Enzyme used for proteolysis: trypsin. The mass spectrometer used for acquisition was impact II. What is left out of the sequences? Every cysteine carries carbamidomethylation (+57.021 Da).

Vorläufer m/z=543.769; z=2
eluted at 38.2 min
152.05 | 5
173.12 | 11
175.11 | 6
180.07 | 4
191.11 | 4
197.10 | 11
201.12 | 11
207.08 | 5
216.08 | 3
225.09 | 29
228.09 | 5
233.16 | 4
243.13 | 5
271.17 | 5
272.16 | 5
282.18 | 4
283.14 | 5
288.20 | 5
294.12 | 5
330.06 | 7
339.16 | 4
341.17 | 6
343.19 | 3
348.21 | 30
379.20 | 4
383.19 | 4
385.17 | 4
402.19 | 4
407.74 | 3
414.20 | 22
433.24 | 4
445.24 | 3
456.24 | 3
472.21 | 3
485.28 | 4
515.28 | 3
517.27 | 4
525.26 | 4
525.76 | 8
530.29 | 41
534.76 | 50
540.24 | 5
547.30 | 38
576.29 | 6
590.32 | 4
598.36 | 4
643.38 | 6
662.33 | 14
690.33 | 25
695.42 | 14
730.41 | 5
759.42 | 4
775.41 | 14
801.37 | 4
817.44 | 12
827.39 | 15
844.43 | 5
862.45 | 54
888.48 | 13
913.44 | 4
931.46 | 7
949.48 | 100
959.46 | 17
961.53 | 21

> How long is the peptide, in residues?
The peptide is 9 residues long.

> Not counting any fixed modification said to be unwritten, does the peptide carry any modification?
No reportable modification.

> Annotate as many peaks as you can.
207.08 b2-18; 225.09 b2; 271.17 y2-17; 288.20 y2; 294.12 b3-18; 534.76 p-18(2+); 540.24 b5; 547.30 y4; 662.33 y5; 775.41 y6; 844.43 y7-18; 862.45 y7; 931.46 y8-18; 949.48 y8

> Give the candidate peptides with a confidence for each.
* HSSLDCVLR (99%)